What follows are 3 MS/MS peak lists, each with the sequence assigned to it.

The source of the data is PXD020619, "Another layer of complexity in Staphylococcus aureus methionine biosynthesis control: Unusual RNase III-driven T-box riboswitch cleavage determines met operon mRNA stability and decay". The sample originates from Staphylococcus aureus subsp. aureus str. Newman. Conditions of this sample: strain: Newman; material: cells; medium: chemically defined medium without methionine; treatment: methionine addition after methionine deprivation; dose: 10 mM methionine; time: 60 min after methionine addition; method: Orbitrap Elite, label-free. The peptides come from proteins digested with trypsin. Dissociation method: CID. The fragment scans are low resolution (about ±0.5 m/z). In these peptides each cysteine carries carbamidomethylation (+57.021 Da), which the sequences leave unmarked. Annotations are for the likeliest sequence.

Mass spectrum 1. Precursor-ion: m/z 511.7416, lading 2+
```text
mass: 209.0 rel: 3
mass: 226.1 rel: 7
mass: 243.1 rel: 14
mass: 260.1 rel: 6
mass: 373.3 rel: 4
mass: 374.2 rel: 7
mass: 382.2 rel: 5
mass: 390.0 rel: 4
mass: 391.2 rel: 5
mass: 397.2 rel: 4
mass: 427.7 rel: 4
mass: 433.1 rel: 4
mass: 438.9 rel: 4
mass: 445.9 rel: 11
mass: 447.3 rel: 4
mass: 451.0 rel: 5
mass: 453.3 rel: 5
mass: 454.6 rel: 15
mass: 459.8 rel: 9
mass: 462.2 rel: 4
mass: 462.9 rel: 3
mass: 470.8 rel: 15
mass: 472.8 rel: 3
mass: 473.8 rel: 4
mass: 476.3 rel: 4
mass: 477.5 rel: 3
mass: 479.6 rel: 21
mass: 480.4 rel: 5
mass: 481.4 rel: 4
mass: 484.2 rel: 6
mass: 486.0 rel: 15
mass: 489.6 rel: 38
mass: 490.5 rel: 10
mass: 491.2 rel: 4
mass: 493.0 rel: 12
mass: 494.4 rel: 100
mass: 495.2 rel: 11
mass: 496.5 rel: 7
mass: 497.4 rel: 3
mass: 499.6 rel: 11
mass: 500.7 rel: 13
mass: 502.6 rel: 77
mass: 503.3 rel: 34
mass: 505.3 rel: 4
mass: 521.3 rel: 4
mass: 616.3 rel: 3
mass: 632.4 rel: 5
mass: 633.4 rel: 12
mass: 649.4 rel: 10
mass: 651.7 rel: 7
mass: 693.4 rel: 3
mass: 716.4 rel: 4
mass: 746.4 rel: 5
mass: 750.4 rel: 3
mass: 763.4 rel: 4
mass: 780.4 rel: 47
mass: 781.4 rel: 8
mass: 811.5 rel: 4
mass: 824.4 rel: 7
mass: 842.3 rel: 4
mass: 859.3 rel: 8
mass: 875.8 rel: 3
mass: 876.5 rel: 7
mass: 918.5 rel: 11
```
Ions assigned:
260.1 → y2 +LK
391.2 → y3 +M
505.3 → y4 +N
633.4 → y5 +Q
780.4 → y6 +M[+15.9949]
454.6 → y7(2+) +Q
243.1 → b2 +NQ
632.4 → b5 +M[+15.9949]QN
876.5 → b7 +ML
374.2 → y3-NH3
226.1 → b2-NH3
746.4 → b6-NH3
859.3 → b7-NH3
502.6 → parent-H2O(2+)
781.4 → y6 iso1
Candidates:
1. NQM[+15.9949]QNMLK | 0.85
2. NQMQNM[+15.9949]LK | 0.10
Same sequence; the site is what is uncertain.
Matched intensity: 33%
Bonds covered: 7 of 7
Source protein: Signal recognition particle protein (ffh, A0A0H3K7R7)
Neutral mass: 1021.469 Da

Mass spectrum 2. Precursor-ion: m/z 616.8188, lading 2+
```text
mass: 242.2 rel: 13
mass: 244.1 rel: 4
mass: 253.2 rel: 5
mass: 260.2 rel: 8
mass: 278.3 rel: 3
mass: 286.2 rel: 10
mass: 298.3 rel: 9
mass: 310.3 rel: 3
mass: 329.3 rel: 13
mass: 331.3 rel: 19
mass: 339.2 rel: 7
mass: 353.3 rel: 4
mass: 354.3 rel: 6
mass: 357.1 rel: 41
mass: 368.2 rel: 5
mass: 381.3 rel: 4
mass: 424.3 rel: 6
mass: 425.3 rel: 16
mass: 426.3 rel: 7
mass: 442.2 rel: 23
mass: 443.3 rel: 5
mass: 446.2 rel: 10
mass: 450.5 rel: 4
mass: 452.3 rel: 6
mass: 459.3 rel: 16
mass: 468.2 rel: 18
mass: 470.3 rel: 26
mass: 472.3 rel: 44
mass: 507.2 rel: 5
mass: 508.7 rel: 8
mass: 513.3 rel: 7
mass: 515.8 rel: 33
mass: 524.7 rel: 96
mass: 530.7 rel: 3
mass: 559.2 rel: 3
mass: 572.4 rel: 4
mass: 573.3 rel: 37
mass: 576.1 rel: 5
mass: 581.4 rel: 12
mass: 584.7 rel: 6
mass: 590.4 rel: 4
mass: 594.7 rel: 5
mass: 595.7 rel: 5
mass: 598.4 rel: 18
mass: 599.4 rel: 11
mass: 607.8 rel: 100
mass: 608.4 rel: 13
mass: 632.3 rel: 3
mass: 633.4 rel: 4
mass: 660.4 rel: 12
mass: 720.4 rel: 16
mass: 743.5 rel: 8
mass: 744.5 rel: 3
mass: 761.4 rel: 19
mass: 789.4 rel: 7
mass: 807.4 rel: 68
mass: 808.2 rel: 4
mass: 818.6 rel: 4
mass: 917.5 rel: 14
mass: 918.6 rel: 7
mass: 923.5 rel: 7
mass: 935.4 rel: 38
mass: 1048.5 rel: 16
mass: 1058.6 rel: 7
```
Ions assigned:
472.3 → y4
573.3 → y5 +T
720.4 → y6 +M[+15.9949]
807.4 → y7 +S
935.4 → y8 +Q
468.2 → y8(2+)
1048.5 → y9 +I
524.7 → y9(2+)
581.4 → y10(2+) +I
298.3 → b3 +AII
426.3 → b4 +Q
513.3 → b5 +S
660.4 → b6 +M[+15.9949]
761.4 → b7 +T
1058.6 → b10 +PAE
286.2 → y2-H2O
789.4 → y7-H2O
917.5 → y8-H2O
459.3 → y8-H2O(2+)
515.8 → y9-H2O(2+)
743.5 → b7-H2O
607.8 → parent-H2O(2+)
808.2 → y7 iso1
918.6 → y8-H2O iso1
Candidates:
1. AIIQSM[+15.9949]TPAER | 0.99
Matched intensity: 64%
Bonds covered: 8 of 10
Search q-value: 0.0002
Source protein: Signal recognition particle protein (ffh, A0A0H3K7R7)
Neutral mass: 1231.623 Da

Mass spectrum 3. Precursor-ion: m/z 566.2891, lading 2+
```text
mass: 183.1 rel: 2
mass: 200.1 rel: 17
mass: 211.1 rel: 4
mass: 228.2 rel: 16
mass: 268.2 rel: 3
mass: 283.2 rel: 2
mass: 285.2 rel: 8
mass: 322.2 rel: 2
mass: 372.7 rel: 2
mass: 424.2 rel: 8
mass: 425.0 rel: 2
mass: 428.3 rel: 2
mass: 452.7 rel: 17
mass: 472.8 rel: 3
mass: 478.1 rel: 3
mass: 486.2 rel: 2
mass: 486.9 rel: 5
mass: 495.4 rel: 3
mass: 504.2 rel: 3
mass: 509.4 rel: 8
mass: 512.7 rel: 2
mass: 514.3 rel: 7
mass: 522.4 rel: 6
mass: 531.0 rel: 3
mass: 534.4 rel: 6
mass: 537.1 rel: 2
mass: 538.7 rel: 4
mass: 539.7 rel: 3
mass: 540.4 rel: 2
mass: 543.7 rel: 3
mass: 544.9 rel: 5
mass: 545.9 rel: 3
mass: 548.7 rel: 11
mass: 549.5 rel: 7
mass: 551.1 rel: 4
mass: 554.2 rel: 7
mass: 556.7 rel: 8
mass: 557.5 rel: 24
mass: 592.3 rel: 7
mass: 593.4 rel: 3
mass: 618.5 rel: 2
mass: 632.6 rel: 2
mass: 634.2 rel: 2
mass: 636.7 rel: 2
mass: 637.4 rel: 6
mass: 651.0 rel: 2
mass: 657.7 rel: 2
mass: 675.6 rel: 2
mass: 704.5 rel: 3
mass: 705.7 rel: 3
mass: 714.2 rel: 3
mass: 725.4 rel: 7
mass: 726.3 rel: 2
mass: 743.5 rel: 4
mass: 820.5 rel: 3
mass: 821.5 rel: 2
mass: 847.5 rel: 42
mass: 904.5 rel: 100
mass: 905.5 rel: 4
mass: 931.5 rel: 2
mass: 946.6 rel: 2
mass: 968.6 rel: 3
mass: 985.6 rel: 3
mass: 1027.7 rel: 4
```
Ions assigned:
522.4 → y4
637.4 → y5 +D
847.5 → y7 +PL
424.2 → y7(2+)
904.5 → y8 +G
452.7 → y8(2+)
509.4 → y9(2+) +L
228.2 → b2 +NL
285.2 → b3 +G
495.4 → b5 +PL
725.4 → b7 +DD
985.6 → b9 +IM[+15.9949]
211.1 → b2-NH3
268.2 → b3-NH3
592.3 → b6-H2O
820.5 → b8-H2O
200.1 → a2
557.5 → parent-H2O(2+)
726.3 → b7 iso1
905.5 → y8 iso1
Candidates:
1. NLGPLDDIM[+15.9949]K | 0.99
Matched intensity: 66%
Bonds covered: 7 of 9
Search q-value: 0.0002
Source protein: Signal recognition particle protein (ffh, A0A0H3K7R7)
Neutral mass: 1130.564 Da